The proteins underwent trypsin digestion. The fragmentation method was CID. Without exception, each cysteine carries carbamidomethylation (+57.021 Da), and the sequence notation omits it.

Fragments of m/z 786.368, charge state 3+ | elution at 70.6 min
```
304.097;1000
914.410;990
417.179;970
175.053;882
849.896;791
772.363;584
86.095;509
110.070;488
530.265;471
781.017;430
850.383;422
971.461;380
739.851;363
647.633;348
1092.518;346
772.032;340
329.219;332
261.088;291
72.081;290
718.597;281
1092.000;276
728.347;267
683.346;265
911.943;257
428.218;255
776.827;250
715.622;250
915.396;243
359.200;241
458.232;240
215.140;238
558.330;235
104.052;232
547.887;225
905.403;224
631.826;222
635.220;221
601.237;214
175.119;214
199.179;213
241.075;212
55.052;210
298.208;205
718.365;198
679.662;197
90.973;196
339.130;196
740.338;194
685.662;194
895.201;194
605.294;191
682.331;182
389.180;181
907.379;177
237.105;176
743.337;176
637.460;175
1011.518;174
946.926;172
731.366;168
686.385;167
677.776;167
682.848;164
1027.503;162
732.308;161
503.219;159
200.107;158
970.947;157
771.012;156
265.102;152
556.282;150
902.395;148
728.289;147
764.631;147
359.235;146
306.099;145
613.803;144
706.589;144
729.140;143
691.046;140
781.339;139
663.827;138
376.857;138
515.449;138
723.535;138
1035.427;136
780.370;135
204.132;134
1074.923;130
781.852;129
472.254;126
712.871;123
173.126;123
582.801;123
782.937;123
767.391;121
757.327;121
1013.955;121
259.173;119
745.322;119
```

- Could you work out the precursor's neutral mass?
  2356.082 Da [(m/z − 1.00728) × 3].

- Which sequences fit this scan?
  [Carbamyl]-MELIEGYDHQSGVHCGAAALR, 90%

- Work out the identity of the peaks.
  175.119 is y1 | 359.235 is y3 | 558.330 is y6 | 718.365 is y7 | 428.218 is y8^2+ | 1011.518 is y10 | 613.803 is y12^2+ | 682.331 is y13^2+ | 739.851 is y14^2+ | 849.896 is y16^2+ | 914.410 is y17^2+ | 970.947 is y18^2+ | 647.633 is y18^3+ | 1027.503 is y19^2+ | 728.347 is y20^3+ | 175.053 is b1 | 304.097 is b2 | 417.179 is b3 | 530.265 is b4 | 1035.427 is b19^2+ | 1092.000 is b20^2+ | 605.294 is y12-NH3^2+ | 905.403 is y17-H2O^2+ | 389.180 is a3 | 780.370 is precursor-H2O^3+ | 72.081 is imm. V | 86.095 is imm. L/I | 104.052 is imm. M | 110.070 is imm. H